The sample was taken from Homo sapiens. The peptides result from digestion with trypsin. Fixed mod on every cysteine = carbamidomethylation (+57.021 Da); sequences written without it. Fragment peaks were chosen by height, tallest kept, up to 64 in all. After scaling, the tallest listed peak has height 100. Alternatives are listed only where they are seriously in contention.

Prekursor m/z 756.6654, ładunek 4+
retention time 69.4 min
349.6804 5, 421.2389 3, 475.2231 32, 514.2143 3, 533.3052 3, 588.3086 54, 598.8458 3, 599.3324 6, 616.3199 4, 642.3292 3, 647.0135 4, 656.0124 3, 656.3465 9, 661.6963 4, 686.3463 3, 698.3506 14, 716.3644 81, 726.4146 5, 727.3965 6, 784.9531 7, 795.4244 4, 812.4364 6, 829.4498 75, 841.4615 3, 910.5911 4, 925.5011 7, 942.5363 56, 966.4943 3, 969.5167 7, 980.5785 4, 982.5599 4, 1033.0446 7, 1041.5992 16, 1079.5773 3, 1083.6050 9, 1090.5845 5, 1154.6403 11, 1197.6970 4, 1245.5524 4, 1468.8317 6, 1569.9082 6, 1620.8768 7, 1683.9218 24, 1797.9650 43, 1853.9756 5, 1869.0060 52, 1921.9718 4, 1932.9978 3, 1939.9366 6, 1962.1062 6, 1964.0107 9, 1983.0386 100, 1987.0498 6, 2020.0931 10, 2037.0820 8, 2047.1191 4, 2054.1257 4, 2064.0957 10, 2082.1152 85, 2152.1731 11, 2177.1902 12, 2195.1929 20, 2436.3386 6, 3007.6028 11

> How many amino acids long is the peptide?
Length: 27 residues.

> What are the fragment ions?
475.22 = y4+ | 588.31 = y5+ +I | 716.36 = y6+ +Q | 829.45 = y7+ +L | 942.54 = y8+ +L | 1041.60 = y9+ +V | 2054.13 = y19+ | 1083.61 = b9+ | 598.85 = b10++ +L | 784.95 = b14++ | 1683.92 = b15+ +D | 1797.97 = b16+ +N | 1869.01 = b17+ +A | 1983.04 = b18+ +N | 661.70 = b18+++ | 2082.12 = b19+ +V | 2195.19 = b20+ +L | 1154.64 = b21++ +L | 2436.34 = b22+ +Q | 698.35 = y6-H2O+ | 349.68 = y6-H2O++ | 812.44 = y7-NH3+ | 925.50 = y8-NH3+ | 2037.08 = y19-NH3+ | 533.31 = b9-H2O++ | 726.41 = b13-H2O++ | 2064.10 = b19-H2O+ | 1033.04 = b19-NH3++ | 2177.19 = b20-H2O+

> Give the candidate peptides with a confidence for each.
TIEDLRNKILTATVDNANVLLQIDNAR
Probability correct: 0.99